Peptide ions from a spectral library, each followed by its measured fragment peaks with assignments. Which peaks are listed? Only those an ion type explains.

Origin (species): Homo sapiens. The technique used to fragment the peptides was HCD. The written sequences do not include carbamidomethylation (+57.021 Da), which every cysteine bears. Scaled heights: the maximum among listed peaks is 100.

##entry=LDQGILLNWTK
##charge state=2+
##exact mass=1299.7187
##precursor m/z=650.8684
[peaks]
129.102   17 y1-H2O
130.087   16 y1-NH3
147.113   19 y1
186.088   12 internal-QG
199.181   13 internal-IL-CO
201.124   35 a2
227.176   12 internal-IL
229.119   40 b2
244.094   24 internal-DQ
248.160   38 y2
284.197   12 internal-GIL
299.172   19 internal-QGI
301.117   22 internal-DQG
341.219   13 internal-LLN
386.203   13 a4
396.187   18 b4-H2O
414.203   19 b4
434.241   33 y3
531.262   13 y4-NH3
548.284   43 y4
661.369   64 y5
774.452   100 y6
887.534   22 y7
944.554   45 y8
1055.599   13 y9-NH3
$$$$
Confidence in the match: confident

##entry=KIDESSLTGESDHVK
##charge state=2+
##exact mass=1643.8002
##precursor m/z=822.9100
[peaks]
129.102   100 y1-H2O
147.112   20 y1
246.180   11 y2
357.213   23 b3
383.239   38 y3
585.300   10 y5
700.326   20 b13++
771.360   33 y7
773.406   19 b7
813.896   74 p-H2O++
872.404   32 y8
985.494   11 y9
1072.523   24 y10
1159.552   20 y11
1403.615   33 y13
$$$$
Confidence in the match: confident